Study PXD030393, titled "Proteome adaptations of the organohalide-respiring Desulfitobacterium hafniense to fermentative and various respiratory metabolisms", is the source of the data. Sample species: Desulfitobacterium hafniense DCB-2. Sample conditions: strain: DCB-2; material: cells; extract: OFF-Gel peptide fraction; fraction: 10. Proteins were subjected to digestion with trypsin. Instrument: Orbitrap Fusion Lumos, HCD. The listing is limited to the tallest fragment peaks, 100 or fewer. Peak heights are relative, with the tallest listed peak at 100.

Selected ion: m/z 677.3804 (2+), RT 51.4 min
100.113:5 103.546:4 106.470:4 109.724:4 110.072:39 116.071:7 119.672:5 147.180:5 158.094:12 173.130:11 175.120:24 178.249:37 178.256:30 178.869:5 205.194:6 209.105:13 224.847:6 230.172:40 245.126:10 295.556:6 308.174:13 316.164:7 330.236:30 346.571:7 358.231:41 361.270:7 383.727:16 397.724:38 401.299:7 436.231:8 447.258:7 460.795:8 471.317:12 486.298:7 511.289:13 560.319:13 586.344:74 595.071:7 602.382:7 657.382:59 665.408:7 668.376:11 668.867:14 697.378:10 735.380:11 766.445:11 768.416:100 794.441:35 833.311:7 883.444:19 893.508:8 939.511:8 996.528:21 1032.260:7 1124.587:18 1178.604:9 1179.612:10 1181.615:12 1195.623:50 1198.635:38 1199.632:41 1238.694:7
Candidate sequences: {"(+229.16)-QLDAHVQASR": "very strong"}
Formula: C54[13C]4H97N18[15N]O18 | Error: +7.3 ppm | Backbone bonds with an ion: 8 of 9 | Precursor neutral mass: 1352.746 Da | Residues the ladder does not order: A8-S9
Annotated peaks: 175.120 is y1, 560.319 is y5, 697.378 is y6, 768.416 is y7, 883.444 is y8, 996.528 is y9, 358.231 is b1, 471.317 is b2, 586.344 is b3, 657.382 is b4, 794.441 is b5, 397.724 is b5++, 893.508 is b6, 447.258 is b6++, 511.289 is b7++, 158.094 is y1-NH3, 245.126 is y2-NH3, 316.164 is y3-NH3, 330.236 is a1, 766.445 is a5, 668.376 is precursor-H2O++, 668.867 is precursor-NH3++, 209.105 is internal AH, 308.174 is internal AHV, 436.231 is internal AHVQ, 110.072 is Imm-H, 230.172 is whole tag